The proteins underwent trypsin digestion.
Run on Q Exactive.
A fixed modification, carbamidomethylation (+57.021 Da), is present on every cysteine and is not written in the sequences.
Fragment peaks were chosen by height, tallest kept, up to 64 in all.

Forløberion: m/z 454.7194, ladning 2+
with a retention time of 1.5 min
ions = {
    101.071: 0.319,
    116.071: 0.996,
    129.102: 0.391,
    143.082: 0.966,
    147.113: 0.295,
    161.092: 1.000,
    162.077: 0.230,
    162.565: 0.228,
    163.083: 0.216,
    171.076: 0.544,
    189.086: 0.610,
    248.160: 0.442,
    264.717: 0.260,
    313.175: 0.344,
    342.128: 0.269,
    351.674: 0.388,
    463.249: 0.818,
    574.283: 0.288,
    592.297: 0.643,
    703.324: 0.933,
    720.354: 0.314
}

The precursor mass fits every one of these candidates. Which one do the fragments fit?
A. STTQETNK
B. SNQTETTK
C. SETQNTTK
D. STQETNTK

The peptide is STQETNTK (D). The b and y ions that match come to 3 for A, 2 for B, 3 for C and 6 for D.

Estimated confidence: secure, 99%
Peak labels: imm Q (101.071), y1-H2O (129.102), y1 (147.113), a2 (161.092), b2-H2O (171.076), b2 (189.086), y2 (248.160), y6-H2O^2 (351.674), y4 (463.249), y5-H2O (574.283), y5 (592.297), y6-NH3 (703.324), y6 (720.354)